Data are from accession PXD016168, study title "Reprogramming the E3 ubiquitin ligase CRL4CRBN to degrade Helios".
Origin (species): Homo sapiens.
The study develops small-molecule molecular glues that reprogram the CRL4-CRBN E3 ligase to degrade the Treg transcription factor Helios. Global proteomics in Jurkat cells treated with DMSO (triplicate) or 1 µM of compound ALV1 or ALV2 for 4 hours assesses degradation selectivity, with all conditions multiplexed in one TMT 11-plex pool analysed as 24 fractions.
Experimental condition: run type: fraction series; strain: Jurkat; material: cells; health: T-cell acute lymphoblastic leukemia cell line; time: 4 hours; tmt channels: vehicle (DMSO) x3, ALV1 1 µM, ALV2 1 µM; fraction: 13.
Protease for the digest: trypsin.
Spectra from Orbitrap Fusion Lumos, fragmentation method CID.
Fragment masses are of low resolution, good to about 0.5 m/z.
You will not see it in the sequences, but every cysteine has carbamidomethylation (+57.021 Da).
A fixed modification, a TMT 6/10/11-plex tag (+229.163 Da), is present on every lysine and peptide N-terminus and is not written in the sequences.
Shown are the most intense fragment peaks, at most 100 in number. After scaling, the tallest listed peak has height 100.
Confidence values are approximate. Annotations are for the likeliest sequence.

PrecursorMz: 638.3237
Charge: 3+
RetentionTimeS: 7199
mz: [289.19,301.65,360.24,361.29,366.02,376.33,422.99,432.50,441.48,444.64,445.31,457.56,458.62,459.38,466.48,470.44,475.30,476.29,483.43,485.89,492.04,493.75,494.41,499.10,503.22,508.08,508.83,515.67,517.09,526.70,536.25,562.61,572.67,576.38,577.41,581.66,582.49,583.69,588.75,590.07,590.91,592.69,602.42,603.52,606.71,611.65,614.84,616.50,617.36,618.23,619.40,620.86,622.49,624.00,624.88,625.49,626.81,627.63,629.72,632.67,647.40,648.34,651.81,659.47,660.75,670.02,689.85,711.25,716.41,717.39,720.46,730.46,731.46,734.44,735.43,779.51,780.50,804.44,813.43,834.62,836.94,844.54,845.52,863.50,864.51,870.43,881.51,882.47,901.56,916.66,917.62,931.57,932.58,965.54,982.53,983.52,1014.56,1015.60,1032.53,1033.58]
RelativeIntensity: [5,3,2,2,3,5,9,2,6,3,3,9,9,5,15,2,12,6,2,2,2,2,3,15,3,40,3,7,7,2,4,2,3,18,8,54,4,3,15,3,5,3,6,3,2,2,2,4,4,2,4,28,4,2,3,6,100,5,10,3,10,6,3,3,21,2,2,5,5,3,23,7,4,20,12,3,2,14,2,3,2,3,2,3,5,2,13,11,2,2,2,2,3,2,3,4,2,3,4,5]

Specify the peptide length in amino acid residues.
14 residues.

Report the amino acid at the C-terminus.
It is arginine (R).

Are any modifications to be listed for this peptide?
No, there is none to report.

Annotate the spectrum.
y2 289.19 | b5^2+ 422.99 | b6^2+ 466.48 | y3 475.30 | b7-H2O^2+ 508.08 | y4 576.38 | y4 isotope 577.41 | b8-H2O^2+ 581.66 | b3 602.42 | y5 647.40 | y6-H2O 716.41 | b4 730.46 | b4 isotope 731.46 | y6 734.44 | y6 isotope 735.43 | b5 844.54 | y7 881.51 | y8 982.53 | b7 1032.53

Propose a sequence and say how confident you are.
ICVQNSTFSATWNR
Confidence: very strong

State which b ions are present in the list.
b3, b4, b5, b6 and b7.